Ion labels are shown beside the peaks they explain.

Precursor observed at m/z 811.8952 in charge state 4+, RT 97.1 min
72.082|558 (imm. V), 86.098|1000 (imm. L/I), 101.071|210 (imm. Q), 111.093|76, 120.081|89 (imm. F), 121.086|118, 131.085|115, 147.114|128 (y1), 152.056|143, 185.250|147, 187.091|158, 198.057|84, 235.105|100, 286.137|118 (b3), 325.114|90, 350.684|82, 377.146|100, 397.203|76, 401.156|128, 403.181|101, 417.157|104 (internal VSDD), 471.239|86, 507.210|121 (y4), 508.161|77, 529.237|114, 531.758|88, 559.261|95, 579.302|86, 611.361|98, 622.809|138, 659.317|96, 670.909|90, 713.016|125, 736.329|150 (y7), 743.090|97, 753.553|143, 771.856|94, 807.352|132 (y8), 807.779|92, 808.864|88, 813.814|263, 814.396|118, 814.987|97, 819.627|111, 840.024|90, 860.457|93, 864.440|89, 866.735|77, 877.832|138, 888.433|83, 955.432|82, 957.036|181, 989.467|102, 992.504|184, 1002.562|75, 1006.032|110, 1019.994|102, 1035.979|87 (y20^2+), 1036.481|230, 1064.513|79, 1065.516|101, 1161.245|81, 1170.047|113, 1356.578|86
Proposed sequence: EGVVSDDIVFLSAIEEADHVIAQASAAMNDK
Probability: 0.60
Lower-ranked matches: other (0.40)
Measured neutral mass: 3243.552 Da

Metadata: Species sampled: Pseudomonas putida KT2440. Cell pellet proteins extracted, quantified by BioRad DC assay, reduced, alkylated, trypsin digested; 20 ug peptides analysed on Agilent 1290 UHPLC coupled to 6550 iFunnel Q-TOF. Experimental condition: strain: KT2440; material: cell pellet; time: 10 hours. The protease used was trypsin. Measured on 6550 iFunnel Q-TOF LC/MS.